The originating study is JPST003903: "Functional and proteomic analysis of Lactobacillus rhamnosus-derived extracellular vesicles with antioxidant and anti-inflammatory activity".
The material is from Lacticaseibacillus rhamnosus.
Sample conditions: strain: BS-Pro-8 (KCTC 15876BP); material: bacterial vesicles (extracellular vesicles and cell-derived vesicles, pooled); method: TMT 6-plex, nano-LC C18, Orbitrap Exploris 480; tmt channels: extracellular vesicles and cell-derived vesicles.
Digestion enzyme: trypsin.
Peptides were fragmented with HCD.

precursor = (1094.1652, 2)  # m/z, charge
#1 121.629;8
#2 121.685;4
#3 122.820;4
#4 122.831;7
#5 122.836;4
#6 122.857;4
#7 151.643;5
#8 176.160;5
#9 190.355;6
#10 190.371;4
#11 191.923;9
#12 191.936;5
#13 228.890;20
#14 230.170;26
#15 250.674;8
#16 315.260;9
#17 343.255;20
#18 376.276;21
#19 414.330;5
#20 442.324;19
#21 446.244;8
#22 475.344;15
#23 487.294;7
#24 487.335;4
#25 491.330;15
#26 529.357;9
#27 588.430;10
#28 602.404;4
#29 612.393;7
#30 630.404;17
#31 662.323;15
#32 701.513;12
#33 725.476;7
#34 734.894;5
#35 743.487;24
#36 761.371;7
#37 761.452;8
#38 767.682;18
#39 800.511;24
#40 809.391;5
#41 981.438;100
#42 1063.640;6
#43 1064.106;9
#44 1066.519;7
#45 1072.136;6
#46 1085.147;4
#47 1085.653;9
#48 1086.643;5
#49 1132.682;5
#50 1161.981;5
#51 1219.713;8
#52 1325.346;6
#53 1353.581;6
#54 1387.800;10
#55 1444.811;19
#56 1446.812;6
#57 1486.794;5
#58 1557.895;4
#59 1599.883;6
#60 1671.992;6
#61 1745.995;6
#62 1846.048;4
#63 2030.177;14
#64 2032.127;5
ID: (tmt)-IVSTLGPASNTTDIIVK(tmt) [90%]
Modified residues: a TMT 6/10/11-plex tag on the N-terminus and a TMT 6/10/11-plex tag on K17 | Molecular formula: C92[13C]8H173N21[15N]2O30 | Monoisotopic mass: 2186.2928 Da | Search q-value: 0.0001 | Order not shown by the fragments: P7-A8, N10-D13
Identified fragments: {"cleaved tag": 230.170, "a1+": 315.260, "b1+": 343.255, "y1+": 376.276, "a2+": 414.330, "b2+": 442.324, "y2+": 475.344, "b3+": 529.357, "y3+": 588.430, "a4+": 602.404, "b4-H2O+": 612.393, "b4+": 630.404, "y4+": 701.513, "b5-H2O+": 725.476, "b5+": 743.487, "b6+": 800.511, "precursor-H2O++": 1085.147, "precursor-H2O++ iso1": 1085.653, "y8+": 1132.682, "y9+": 1219.713, "y11+": 1387.800, "y12+": 1444.811, "b13+": 1486.794, "y13+": 1557.895, "b14+": 1599.883, "y15+": 1745.995}